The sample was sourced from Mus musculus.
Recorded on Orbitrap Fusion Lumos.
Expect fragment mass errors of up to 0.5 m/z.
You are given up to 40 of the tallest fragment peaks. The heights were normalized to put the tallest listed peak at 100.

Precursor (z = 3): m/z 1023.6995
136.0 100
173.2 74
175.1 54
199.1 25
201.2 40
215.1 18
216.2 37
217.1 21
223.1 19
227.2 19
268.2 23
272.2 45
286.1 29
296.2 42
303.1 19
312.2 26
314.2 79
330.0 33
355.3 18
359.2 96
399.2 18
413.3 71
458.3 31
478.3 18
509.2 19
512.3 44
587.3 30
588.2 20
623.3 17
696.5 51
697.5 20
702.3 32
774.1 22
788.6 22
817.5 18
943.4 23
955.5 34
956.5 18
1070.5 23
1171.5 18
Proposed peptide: unidentified
Observed mass: 3068.077 Da